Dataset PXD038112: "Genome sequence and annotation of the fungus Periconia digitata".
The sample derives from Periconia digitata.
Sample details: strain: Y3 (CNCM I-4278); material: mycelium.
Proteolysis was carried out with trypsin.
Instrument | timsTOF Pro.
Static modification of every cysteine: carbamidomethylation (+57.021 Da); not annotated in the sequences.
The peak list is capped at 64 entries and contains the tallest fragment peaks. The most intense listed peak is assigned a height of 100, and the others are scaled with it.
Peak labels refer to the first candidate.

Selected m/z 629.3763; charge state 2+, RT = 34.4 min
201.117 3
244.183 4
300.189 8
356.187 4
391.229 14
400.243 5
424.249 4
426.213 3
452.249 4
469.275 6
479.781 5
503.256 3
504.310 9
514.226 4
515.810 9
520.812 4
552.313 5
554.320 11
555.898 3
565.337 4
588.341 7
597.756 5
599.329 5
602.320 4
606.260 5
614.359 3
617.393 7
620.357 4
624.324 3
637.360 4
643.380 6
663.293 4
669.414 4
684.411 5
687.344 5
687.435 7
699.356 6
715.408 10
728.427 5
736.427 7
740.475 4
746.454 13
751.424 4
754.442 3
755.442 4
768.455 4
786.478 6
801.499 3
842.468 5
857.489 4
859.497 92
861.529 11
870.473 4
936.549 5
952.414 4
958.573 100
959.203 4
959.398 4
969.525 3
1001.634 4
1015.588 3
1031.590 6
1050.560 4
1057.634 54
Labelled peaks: y8 958.573, y7 859.497, y9 1057.634, y3 391.229, y4 504.310, b3 300.189, y5 617.393, b7-H2O 736.427, NQLL internal 469.275, y6-NH3 728.427, y8++ 479.781, y7-NH3 842.468, y9-NH3++ 520.812, NQL internal 356.187, b7 754.442, b6-NH3 624.324
Peptide: SIVVNQLLFPK
Chance of being right: 0.99
Not ruled out: none in contention
Molecular formula: C60H100N14O15
Monoisotopic mass: 1256.7493 Da
Precursor error: -8.9 ppm
Intensity explained: 58%
Protein match: ArsA/GET3 Anion-transporting ATPase-like domain-containing protein (PDIGIT_LOCUS3847, A0A9W4XS58)
Location: 268-278
Species: Periconia digitata
Neutral mass: 1256.738 Da
Peptide ends: one end was not made by the enzyme
Stretches of unproven order: S1-I2, N5-Q6, F9-K11